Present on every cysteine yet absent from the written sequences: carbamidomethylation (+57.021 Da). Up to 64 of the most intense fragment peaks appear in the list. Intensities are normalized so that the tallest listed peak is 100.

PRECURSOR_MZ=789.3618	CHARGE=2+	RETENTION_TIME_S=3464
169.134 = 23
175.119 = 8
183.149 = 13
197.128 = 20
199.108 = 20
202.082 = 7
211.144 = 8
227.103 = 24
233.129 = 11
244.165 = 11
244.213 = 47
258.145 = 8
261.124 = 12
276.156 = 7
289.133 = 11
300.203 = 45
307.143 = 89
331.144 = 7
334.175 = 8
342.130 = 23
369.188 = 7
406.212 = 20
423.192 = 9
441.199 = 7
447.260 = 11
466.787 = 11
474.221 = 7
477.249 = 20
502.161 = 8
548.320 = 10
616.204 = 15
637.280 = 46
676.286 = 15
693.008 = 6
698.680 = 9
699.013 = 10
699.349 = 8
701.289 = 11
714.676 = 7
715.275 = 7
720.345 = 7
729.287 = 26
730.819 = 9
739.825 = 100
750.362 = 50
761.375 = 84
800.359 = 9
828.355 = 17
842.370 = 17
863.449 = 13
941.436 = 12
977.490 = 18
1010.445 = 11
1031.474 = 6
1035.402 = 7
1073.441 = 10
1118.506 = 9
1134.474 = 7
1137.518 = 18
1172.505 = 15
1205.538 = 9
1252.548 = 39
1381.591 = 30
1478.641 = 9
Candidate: VPEDCNIICAVCK [very strong]
Mods: only the fixed ones
Formula: C64H108N18O22S3
Explained intensity: 61%
Bond coverage: 11 of 12
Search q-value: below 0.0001
Ions assigned: {"307.143": "y2 +CK", "406.212": "y3 +V", "477.249": "y4 +A", "637.280": "y5 +C", "750.362": "y6 +I", "863.449": "y7 +I", "977.490": "y8 +N", "1137.518": "y9 +C", "1252.548": "y10 +D", "1381.591": "y11 +E", "1478.641": "y12 +P", "739.825": "y12(2+)", "197.128": "b2 +VP", "441.199": "b4 +ED", "715.275": "b6 +CN", "828.355": "b7 +I", "941.436": "b8 +I", "1172.505": "b10 +CA", "289.133": "y2-18", "730.819": "y12-18(2+)", "423.192": "b4-18", "169.134": "a2", "800.359": "a7", "199.108": "int(PE-28)", "227.103": "int(PE)", "331.144": "int(CAV)", "342.130": "int(PED)", "502.161": "int(PEDC)", "616.204": "int(PEDCN)", "729.287": "int(PEDCNI)"}

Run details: The biological material was derived from Entamoeba histolytica HM-1:IMSS. The proteins had been digested by trypsin. The data come from Orbitrap Fusion Lumos.